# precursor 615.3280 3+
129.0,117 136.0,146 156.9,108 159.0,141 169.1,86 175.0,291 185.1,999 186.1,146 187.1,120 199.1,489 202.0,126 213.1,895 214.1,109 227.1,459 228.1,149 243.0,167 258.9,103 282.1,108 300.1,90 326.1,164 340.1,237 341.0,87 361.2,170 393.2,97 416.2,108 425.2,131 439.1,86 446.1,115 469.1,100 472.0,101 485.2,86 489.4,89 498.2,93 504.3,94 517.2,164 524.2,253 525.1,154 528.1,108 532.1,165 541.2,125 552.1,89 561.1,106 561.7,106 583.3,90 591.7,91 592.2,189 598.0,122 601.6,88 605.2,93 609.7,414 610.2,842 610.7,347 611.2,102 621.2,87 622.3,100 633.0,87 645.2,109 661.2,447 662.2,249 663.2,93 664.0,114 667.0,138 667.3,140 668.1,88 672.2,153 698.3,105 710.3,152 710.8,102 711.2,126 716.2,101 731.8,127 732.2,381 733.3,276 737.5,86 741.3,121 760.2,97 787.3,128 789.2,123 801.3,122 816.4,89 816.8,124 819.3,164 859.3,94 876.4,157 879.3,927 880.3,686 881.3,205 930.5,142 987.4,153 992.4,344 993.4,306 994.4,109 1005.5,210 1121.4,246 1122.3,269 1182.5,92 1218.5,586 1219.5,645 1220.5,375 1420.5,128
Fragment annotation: 175.0 [y1] | 361.2 [y3] | 524.2 [y4] | 661.2 [y5] | 732.2 [y6] | 879.3 [y7] | 992.4 [y8] | 1121.4 [y9] | 561.1 [y9^2] | 1218.5 [y10] | 610.2 [y10^2] | 667.0 [y11^2] | 710.3 [y12^2] | 760.2 [y13^2] | 816.8 [y14^2] | 213.1 [b2] | 326.1 [b3] | 425.2 [b4] | 592.2 [b11^2] | 185.1 [a2] | 136.0 [imm Y] | 662.2 [y5 isotope]
Candidate: VLLVSNPEIFAHYGER, probability 99%
Mass error: -0.4 ppm | Share of listed intensity explained: 39% | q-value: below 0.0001 | From protein: 3-dehydroquinate synthase (aroB, Q10V03) | Location: 38-53 | Taxon: Trichodesmium erythraeum | Precursor neutral mass: 1842.962 Da | Order not shown by the fragments: V1-L2, G14-E15

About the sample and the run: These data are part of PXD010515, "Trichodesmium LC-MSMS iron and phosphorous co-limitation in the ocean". The sample under study is from Trichodesmium erythraeum IMS101. Sample conditions: strain: IMS101. The peptides result from digestion with trypsin. Instrument: Orbitrap Fusion. Fragment m/z values are accurate only to about 0.5.